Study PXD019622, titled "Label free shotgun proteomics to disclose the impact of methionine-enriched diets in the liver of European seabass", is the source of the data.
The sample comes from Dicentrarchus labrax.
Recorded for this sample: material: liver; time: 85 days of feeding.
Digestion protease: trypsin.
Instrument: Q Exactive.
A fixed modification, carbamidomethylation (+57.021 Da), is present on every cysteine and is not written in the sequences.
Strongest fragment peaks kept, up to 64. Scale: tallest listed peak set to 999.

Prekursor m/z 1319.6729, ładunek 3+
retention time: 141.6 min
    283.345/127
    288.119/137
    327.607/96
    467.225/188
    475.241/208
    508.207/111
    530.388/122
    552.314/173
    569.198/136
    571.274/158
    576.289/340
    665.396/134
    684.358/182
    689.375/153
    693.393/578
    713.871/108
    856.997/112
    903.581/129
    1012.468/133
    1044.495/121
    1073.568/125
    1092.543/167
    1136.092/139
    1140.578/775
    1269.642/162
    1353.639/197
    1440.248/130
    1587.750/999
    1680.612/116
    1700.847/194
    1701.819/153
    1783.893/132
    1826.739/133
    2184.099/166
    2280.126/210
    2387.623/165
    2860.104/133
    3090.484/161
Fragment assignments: 475.241 = y4; 576.289 = y5 +T; 689.375 = y6 +I; 1012.468 = y8 +CY; 1353.639 = y11 +NNL; 1587.750 = y13 +PH; 1700.847 = y14 +L; 2280.126 = y20; 1140.578 = y20^2+; 571.274 = b6-H2O; 684.358 = b7-H2O; 288.119 = int. SEA; 467.225 = int. PPSGQ
Top hit: LSSEATLNTYVQLGSLPPSGQILPHNNLCYITGWGR - 60%